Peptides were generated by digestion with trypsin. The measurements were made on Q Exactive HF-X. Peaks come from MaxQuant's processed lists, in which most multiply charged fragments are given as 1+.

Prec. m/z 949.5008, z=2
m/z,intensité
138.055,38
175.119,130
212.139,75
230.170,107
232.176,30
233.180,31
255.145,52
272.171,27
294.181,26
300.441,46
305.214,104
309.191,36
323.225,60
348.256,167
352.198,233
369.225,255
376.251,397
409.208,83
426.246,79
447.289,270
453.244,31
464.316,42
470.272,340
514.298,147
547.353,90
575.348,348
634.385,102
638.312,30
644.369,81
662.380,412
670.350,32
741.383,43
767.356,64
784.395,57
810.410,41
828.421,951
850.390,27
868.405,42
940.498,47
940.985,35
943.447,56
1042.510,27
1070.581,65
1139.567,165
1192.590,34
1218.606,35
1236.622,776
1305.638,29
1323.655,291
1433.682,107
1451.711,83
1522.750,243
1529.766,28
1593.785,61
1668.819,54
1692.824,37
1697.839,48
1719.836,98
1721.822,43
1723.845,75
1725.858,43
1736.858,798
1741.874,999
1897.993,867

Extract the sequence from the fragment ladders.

The precursor at m/z 949.5008 with charge 2+ has a neutral mass of 1896.987 Da.

y fragments, read from the C-terminus, starting with one water and one proton (19.018):
y1 175.119: +156.101 = R
y2 272.171: +97.052 = P
y3 369.225: +97.054 = P
y4 470.272: +101.047 = T
y6 670.350: +200.078 = possibly A + E (order not shown)
y7 741.383: +71.033 = A
y8 828.421: +87.038 = S
y9 943.447: +115.026 = D
y10 1042.510: +99.063 = V
y11 1139.567: +97.057 = P
y12 1236.622: +97.055 = P
y13 1323.655: +87.033 = S
y14 1451.711: +128.056 = Q
y15 1522.750: +71.039 = A
From the final y ion to the full peptide (MH+): 375.24 = A with the terminal +304.21

The b series is read from the N-terminus and starts from a proton (1.007):
b1 376.251: +375.244 = A with the terminal +304.21
b2 447.289: +71.038 = A
b3 575.348: +128.059 = Q
b4 662.380: +87.032 = S
b? 1070.581: +408.201 = a gap, not read here
b? 1529.766: +459.185 = a gap, not read here
From the last b ion up to MH+ less water: 350.22 = a gap, not read here

So far the sequence reads [TMTpro]-AAQSPPVDSA[200.078]TPPR, with masses in place of the unread parts.

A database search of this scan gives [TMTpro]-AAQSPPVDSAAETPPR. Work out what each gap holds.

200.078 = AE (calculated 200.080)
Peptide mass: 1896.987 Da (calculated).

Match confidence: high, 99%
Matched peaks:
175.119 → y1 +R
272.171 → y2 +P
369.225 → y3 +P
470.272 → y4 +T
670.350 → y6 +AE
741.383 → y7 +A
828.421 → y8 +S
943.447 → y9 +D
1042.510 → y10 +V
1139.567 → y11 +P
1236.622 → y12 +P
1323.655 → y13 +S
1451.711 → y14 +Q
1522.750 → y15 +A
376.251 → b1 +[TMTpro]-A
447.289 → b2 +A
575.348 → b3 +Q
662.380 → b4 +S
1070.581 → b8
1529.766 → b13
255.145 → y2-NH3
352.198 → y3-NH3
453.244 → y4-NH3
810.410 → y8-H2O
1218.606 → y12-H2O
1305.638 → y13-H2O
644.369 → b4-H2O
348.256 → a1
547.353 → a3
634.385 → a4
940.498 → p-H2O^2+
940.985 → p-NH3^2+
1897.993 → p
294.181 → int(PPV)
409.208 → int(PPVD)
305.214 → intact tag